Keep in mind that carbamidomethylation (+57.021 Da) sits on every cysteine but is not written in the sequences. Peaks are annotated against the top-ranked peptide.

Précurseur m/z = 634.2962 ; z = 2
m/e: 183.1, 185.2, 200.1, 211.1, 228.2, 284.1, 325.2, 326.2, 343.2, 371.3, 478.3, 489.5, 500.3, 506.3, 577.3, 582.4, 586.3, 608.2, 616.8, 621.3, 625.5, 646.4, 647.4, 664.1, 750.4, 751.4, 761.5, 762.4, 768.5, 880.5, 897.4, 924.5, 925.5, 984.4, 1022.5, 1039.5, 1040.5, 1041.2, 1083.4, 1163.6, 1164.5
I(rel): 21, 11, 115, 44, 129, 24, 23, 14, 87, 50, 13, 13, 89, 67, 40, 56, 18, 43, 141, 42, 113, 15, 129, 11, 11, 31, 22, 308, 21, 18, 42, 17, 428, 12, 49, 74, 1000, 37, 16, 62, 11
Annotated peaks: 185.2 -> y1, 284.1 -> y2, 371.3 -> y3, 500.3 -> y4, 647.4 -> y5, 762.4 -> y6, 925.5 -> y7, 1040.5 -> y8, 577.3 -> y9^2, 228.2 -> b2, 343.2 -> b3, 506.3 -> b4, 621.3 -> b5, 768.5 -> b6, 897.4 -> b7, 1022.5 -> y8-H2O, 211.1 -> b2-NH3, 325.2 -> b3-H2O, 750.4 -> b6-H2O, 751.4 -> b6-NH3, 200.1 -> a2, 625.5 -> prec-H2O^2
Peptide: NLDYDFESVR[+10.0083]
Conf.: very high, 99%
Modified residues: a heavy SILAC label on R10 | Molecular formula: C49[13C]6H80N10[15N]4O20 | Calculated mass: 1266.5756 Da | Precursor mass error: +1.8 ppm | Explained intensity: 82% | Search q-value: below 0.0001 | Precursor neutral mass: 1266.578 Da | Stretches of unproven order: none

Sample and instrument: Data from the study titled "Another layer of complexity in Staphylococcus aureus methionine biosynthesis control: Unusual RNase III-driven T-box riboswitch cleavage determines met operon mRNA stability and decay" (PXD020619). Sample: Staphylococcus aureus subsp. aureus str. Newman. The sample: strain: Newman; material: cells; medium: chemically defined medium without methionine; treatment: methionine addition after methionine deprivation; dose: 10 mM methionine. Protein digestion was performed with trypsin. Fragment tolerance: 0.5 m/z.